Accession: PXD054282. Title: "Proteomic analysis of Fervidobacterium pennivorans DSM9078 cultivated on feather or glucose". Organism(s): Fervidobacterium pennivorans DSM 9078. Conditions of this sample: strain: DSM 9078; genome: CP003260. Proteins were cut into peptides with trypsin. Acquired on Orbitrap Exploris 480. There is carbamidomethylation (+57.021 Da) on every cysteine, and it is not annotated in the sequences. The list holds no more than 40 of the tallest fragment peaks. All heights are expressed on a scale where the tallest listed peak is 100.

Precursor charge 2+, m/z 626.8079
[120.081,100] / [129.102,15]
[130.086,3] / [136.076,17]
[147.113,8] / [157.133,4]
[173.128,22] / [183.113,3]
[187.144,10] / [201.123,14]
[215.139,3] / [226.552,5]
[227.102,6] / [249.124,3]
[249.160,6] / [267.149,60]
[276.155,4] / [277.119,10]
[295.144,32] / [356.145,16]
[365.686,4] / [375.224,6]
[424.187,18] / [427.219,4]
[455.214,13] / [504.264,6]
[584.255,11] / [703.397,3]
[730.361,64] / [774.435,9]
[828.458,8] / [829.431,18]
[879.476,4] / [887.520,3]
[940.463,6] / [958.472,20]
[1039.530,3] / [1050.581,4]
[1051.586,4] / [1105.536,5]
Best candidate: FFEVPEEVEK - firm, 99%
Modified residues: none | Molecular formula: C59H85N11O19 | Error: -0.9 ppm | Intensity explained: 77% | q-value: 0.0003 | Protein: Endoribonuclease YbeY (ybeY, H9UCG0) | Protein's organism: Fervidobacterium pennivorans | Order not fixed by the main ion series: P5-E6
Annotated peaks: imm(F) (120.081), y1-H2O (129.102), y1-NH3 (130.086), y1 (147.113), int(PE) (227.102), int(FE-CO) (249.124), a2 (267.149), y2 (276.155), int(FE) (277.119), b2 (295.144), int(PEE) (356.145), y6^2+ (365.686), y3 (375.224), b3 (424.187), int(EVPE) (455.214), y4 (504.264), int(PEEVE) (584.255), y6 (730.361), y7 (829.431), y8-H2O (940.463), y8 (958.472), y9 (1105.536)